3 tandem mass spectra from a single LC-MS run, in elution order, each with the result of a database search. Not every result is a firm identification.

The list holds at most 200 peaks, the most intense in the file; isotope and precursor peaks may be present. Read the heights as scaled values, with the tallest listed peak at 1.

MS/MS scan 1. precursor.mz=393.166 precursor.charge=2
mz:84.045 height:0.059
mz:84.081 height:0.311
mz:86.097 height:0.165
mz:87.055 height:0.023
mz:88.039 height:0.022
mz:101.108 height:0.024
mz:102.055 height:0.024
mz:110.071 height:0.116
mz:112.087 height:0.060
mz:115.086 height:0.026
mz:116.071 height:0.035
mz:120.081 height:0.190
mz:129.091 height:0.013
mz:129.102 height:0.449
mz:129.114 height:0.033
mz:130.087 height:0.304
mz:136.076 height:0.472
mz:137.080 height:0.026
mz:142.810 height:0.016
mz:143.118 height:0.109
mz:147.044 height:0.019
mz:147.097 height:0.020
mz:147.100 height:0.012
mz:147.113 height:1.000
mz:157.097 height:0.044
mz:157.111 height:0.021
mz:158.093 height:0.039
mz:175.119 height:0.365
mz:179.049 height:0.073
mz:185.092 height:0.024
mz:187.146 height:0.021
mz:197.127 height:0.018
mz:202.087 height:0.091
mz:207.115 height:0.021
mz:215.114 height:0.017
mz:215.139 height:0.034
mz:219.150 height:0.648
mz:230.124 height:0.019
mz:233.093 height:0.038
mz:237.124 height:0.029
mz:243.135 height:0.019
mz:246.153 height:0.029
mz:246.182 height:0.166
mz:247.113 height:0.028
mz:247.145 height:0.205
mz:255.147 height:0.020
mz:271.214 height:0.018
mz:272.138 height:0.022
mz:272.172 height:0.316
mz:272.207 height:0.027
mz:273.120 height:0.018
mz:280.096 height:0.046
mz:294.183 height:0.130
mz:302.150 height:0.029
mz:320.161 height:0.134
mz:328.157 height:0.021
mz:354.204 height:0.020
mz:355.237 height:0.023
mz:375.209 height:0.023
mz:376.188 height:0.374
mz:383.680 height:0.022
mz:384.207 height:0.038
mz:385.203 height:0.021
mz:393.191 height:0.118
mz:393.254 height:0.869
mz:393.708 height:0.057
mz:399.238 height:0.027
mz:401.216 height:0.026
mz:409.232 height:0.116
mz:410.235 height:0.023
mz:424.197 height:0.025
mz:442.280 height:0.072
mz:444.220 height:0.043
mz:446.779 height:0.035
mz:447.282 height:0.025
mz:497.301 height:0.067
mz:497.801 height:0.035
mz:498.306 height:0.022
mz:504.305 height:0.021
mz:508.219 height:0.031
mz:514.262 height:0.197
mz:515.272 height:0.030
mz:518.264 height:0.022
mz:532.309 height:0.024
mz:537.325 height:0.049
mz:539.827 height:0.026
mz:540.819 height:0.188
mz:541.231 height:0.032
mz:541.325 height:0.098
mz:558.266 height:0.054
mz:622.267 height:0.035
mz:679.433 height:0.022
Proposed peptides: no reliable match

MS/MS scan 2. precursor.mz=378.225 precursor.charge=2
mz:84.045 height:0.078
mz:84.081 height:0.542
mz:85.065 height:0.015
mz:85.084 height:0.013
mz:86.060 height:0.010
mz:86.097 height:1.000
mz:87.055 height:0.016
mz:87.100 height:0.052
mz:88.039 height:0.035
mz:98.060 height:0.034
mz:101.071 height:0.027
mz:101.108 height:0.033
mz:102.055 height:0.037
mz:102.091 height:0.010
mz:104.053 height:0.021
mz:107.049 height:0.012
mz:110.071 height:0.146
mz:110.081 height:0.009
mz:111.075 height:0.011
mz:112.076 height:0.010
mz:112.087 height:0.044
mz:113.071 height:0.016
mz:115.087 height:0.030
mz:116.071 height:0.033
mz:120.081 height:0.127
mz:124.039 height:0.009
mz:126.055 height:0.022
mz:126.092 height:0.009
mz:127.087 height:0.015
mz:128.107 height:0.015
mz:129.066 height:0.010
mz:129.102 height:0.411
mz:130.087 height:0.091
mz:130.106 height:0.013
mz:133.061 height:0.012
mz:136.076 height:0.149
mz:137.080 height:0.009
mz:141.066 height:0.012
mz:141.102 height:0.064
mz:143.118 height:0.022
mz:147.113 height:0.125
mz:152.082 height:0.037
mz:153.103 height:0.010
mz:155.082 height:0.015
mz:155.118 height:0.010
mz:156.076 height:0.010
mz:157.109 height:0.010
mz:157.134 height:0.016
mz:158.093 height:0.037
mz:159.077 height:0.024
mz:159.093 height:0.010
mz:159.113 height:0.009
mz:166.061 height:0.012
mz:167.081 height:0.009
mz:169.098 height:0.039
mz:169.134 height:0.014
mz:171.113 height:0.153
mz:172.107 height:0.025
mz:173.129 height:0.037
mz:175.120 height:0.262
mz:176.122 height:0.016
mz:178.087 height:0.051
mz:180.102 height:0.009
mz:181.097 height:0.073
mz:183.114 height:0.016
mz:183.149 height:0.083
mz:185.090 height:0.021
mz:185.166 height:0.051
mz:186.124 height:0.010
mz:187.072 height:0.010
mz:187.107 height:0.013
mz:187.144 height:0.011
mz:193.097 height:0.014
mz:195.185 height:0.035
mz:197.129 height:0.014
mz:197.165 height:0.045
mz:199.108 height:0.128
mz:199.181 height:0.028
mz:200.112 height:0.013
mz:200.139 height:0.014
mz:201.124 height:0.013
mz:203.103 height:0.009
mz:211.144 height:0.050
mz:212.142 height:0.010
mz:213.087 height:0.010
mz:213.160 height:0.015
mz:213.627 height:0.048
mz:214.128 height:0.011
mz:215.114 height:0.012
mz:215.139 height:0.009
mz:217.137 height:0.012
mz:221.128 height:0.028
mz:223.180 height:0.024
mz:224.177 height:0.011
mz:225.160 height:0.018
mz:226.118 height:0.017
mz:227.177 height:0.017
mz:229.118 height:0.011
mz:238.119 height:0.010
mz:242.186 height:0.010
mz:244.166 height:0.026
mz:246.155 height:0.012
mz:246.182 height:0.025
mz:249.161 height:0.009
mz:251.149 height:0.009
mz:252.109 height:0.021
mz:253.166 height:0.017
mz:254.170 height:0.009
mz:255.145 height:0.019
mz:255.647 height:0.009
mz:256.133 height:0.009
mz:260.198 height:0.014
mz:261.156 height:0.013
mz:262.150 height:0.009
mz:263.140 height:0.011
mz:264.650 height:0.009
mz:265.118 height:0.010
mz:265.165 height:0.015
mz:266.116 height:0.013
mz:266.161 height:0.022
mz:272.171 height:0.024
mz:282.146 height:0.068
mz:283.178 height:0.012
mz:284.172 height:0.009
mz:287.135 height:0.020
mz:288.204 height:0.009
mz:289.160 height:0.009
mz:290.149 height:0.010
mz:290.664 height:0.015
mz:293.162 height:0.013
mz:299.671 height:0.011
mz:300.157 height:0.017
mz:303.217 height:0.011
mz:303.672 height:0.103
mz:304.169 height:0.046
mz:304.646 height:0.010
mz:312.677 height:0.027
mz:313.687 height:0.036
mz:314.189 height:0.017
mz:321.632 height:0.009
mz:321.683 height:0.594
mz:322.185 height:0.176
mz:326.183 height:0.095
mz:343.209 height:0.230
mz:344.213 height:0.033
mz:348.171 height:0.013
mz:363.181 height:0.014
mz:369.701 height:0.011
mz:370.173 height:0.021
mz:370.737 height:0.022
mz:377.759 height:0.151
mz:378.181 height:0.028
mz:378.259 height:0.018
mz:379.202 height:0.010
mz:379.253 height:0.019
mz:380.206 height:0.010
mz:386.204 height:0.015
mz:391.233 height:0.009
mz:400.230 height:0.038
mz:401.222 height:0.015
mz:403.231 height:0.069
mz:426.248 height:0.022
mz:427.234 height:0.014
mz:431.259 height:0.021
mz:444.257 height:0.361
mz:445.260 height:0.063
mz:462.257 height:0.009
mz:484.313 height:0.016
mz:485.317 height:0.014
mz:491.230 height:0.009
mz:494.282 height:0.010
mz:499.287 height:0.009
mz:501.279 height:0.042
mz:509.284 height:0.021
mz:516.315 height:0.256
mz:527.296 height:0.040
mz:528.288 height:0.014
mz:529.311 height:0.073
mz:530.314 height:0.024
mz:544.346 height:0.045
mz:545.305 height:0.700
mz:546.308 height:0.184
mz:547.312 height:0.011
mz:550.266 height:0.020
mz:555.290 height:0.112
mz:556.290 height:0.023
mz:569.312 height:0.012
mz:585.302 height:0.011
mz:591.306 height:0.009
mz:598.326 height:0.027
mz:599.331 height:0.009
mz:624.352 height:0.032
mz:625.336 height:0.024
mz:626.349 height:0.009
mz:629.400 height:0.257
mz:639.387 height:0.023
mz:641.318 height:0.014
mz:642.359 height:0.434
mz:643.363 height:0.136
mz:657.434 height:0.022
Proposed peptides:
#1 IPTTPAR (prob. 90%)
Formula: C33H58N10O10 | Intensity explained: 51% | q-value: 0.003 | Source protein: Coatomer subunit delta (COPD, D2Y4R5) | Residues the ladder does not order: none
Assignments: 86.097 -> imm. L/I | 87.100 -> imm. L/I isotope | 112.087 -> imm. R-NH3 | 141.102 -> internal PA-CO | 157.109 -> y1-H2O | 158.093 -> y1-NH3 | 169.098 -> internal PA | 171.113 -> internal PT-CO | 175.120 -> y1 | 176.122 -> y1 isotope | 181.097 -> internal PT-H2O | 183.149 -> a2 | 185.090 -> internal TT-H2O | 199.108 -> internal PT | 200.112 -> internal PT isotope | 203.103 -> internal TT | 211.144 -> b2 | 213.627 -> y4-H2O(2+) | 214.128 -> y4-H2O(2+) isotope | 246.155 -> y2 | 282.146 -> internal PTT-H2O | 300.157 -> internal PTT | 312.677 -> y6-H2O(2+) | 321.683 -> y6(2+) | 322.185 -> y6(2+) isotope | 326.183 -> y3-NH3 | 343.209 -> y3 | 344.213 -> y3 isotope | 426.248 -> y4-H2O | 427.234 -> y4-NH3 | 444.257 -> y4 | 445.260 -> y4 isotope | 527.296 -> y5-H2O | 545.305 -> y5 | 546.308 -> y5 isotope | 547.312 -> y5 2nd isotope | 624.352 -> y6-H2O | 625.336 -> y6-NH3 | 642.359 -> y6 | 643.363 -> y6 isotope

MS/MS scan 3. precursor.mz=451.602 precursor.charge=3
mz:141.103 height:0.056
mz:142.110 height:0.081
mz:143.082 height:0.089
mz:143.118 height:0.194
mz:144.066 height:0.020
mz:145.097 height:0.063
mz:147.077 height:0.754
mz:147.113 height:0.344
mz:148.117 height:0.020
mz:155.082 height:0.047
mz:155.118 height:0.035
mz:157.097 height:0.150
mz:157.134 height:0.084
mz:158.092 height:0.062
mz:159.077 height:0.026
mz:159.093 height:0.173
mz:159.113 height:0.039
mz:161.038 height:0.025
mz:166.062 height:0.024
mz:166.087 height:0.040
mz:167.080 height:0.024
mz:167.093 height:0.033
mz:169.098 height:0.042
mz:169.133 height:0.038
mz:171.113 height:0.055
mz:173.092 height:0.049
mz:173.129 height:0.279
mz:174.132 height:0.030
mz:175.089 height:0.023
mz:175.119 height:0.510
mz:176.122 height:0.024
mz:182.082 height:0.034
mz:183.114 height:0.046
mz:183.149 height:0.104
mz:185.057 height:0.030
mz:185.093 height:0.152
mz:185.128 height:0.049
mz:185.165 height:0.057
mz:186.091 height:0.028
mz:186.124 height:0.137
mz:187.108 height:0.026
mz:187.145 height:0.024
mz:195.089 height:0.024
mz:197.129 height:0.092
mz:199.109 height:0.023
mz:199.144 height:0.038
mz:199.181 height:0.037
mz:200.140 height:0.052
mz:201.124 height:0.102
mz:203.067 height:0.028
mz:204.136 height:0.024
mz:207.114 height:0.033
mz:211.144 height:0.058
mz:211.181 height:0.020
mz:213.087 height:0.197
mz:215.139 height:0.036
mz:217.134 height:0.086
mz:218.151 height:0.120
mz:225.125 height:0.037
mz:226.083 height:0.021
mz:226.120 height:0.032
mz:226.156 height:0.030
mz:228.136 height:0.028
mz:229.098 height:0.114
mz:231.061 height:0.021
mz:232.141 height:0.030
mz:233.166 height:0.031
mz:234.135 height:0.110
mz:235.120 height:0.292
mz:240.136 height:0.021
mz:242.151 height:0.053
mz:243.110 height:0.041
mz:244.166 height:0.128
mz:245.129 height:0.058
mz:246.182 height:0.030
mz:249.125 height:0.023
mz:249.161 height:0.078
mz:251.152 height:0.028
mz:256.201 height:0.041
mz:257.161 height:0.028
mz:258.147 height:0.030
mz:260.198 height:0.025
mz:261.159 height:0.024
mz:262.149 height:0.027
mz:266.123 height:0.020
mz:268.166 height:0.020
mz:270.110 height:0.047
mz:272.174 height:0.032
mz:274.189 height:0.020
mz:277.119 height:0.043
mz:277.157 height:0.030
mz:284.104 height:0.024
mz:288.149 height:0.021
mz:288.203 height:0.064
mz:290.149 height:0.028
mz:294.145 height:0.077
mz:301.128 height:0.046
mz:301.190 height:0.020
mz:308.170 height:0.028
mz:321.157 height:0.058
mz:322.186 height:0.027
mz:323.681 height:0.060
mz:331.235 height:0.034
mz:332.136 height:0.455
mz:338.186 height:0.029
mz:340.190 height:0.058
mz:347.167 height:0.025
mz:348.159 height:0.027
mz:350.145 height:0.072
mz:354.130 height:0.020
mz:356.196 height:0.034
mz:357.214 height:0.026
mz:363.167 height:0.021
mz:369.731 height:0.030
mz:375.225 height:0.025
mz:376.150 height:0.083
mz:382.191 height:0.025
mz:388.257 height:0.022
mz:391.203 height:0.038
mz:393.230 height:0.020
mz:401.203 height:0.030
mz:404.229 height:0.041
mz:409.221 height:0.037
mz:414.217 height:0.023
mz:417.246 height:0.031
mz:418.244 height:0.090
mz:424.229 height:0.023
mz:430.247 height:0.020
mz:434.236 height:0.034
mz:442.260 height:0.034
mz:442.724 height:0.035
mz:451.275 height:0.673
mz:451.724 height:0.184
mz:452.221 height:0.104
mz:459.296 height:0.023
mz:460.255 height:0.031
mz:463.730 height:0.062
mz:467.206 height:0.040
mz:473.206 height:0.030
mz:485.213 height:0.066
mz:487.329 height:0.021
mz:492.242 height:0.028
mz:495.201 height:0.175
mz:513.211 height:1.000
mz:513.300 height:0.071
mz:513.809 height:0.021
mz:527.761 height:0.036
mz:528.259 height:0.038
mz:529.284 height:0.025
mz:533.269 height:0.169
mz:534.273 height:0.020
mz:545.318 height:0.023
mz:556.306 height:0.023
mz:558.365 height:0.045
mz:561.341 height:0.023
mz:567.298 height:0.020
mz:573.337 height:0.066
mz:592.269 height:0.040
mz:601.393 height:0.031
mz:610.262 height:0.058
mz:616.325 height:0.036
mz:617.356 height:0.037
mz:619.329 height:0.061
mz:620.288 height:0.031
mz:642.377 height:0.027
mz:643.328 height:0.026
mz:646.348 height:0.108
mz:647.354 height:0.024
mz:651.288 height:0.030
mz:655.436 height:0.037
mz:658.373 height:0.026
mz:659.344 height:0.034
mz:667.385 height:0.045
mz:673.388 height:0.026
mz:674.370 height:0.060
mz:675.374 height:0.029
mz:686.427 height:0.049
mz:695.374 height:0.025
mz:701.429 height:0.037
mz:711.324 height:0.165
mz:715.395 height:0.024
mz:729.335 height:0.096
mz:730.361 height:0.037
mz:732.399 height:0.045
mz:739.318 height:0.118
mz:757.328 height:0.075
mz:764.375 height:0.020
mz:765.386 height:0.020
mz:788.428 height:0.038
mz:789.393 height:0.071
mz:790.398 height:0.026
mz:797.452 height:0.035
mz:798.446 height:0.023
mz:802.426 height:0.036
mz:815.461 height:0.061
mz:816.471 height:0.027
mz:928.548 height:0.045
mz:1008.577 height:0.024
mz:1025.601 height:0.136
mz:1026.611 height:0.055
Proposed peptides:
#1 AAGKPLELNQLAK (prob. 90%)
Formula: C60H105N17O18 | Intensity explained: 11% | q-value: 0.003 | Source protein: Eukaryotic translation initiation factor 2A (A0A8R2AJV1) | Residues the ladder does not order: G3-K4
Assignments: 143.082 -> b2 | 147.113 -> y1 | 148.117 -> y1 isotope | 200.140 -> y2-H2O | 201.124 -> y2-NH3 | 218.151 -> y2 | 261.159 -> b6-NH3(2+) | 331.235 -> y3 | 459.296 -> y4 | 513.300 -> y9(2+) | 556.306 -> y5-NH3 | 573.337 -> y5 | 667.385 -> b7 | 686.427 -> y6 | 797.452 -> y7-H2O | 815.461 -> y7 | 816.471 -> y7 isotope | 928.548 -> y8 | 1008.577 -> y9-NH3 | 1025.601 -> y9 | 1026.611 -> y9 isotope

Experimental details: The sample comes from Bombyx mori. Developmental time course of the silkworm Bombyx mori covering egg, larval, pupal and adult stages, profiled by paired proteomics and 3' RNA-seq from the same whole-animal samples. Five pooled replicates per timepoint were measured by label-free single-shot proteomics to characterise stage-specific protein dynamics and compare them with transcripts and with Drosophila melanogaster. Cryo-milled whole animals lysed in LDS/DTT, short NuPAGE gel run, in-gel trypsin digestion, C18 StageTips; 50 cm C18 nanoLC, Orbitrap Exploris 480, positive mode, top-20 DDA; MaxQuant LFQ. Digestion enzyme: trypsin. The instrument was Orbitrap Exploris 480, and the fragmentation method was HCD.